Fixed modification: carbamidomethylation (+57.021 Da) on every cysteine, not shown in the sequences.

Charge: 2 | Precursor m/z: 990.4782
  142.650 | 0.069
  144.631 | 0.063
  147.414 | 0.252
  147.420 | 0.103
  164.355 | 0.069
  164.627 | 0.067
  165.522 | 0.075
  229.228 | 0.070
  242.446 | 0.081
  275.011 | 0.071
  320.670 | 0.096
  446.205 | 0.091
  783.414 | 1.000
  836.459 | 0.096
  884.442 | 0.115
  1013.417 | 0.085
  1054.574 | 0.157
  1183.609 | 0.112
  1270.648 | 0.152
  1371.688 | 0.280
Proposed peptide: AVQM(+15.99)YTSEGLTPPAGAGASR [0.90]
Calculated monoisotopic mass: 1978.9418 Da
Error: +0.0 ppm
Matched intensity: 61%
Backbone bonds with an ion: 7 of 19
Protein: LOW QUALITY PROTEIN: nuclear pore complex protein Nup205 (LOC113493667, A0A7E5VGK5)
Protein positions: 427-446
Organism: Trichoplusia ni
Measured neutral mass: 1978.942 Da
Residues whose order the peaks leave open: A1-M4, G9-L10, P12-R20
Annotation: 783.414 y9+; 1371.688 y15+; 1054.574 y12+; 1270.648 y14+; 884.442 y10+; 1183.609 y13+; 446.205 b4+

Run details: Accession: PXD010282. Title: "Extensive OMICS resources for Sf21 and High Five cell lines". Species listed for the study: Spodoptera frugiperda and Trichoplusia ni. Recorded for this sample: strain: High Five; material: cells; extract: tryptic peptides, high pH reversed-phase prefractionated; method: MaxQuant Andromeda peak list, HCD FTMS. Proteins were proteolysed with trypsin. Processing: isotope clusters collapsed and converted to charge 1; other peaks left as measured.